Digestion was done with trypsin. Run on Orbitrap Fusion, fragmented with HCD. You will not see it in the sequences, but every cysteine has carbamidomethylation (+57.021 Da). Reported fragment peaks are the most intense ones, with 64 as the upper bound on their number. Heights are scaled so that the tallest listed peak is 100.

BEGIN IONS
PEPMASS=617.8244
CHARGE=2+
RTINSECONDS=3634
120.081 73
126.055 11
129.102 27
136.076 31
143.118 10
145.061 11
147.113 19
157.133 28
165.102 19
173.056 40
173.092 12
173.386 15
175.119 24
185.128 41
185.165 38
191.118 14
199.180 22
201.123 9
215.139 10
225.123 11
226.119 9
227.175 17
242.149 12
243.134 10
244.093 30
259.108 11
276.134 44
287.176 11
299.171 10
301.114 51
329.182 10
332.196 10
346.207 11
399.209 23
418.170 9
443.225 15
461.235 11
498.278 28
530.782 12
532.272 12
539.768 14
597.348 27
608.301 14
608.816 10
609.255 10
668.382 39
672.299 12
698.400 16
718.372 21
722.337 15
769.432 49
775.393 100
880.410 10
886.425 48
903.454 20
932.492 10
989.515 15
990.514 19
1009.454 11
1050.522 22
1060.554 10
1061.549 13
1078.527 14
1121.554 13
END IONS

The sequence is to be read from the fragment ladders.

The precursor, m/z 617.8244 with charge state 2+, has neutral mass 1233.634 Da.

y ladder, read from the C-terminal end, beginning with water plus a proton (19.018):
y1 147.113: +128.095 = K
y3 346.207: +199.094 = a mass that would fit A + Q
y4 461.235: +115.028 = D
y5 532.272: +71.037 = A
y7 718.372: +186.100 = a mass that would fit S + V
y8 775.393: +57.021 = G
y9 903.454: +128.061 = Q
y10 1050.522: +147.068 = F
y11 1121.554: +71.032 = A
What is left from the last y ion to MH+: 113.09 = L/I

Reading the b ions from the N-terminus, with a proton (1.007) as the start:
b2 185.128: +184.121 = a mass that would fit A + L/I
b3 332.196: +147.068 = F

Sequence with mass gaps: LAFQG[gap 186.100]AD[gap 199.094]K. L = Leu or Ile.

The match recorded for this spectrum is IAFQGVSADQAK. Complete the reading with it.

The gap of 186.100 is VS, calculated 186.100.
The gap of 199.094 is QA, calculated 199.096.
The whole peptide comes to 1233.635 Da, against 1233.634 measured.

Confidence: 0.99
Marked peaks:
120.081	Imm-F
129.102	y1-18
147.113	y1
157.133	a2
185.128	b2
201.123	y2-17
329.182	y3-17
332.196	b3
346.207	y3
443.225	b4-17
461.235	y4
532.272	y5
608.816	p-18(2+)
718.372	y7
775.393	y8
886.425	y9-17
903.454	y9
1050.522	y10
1121.554	y11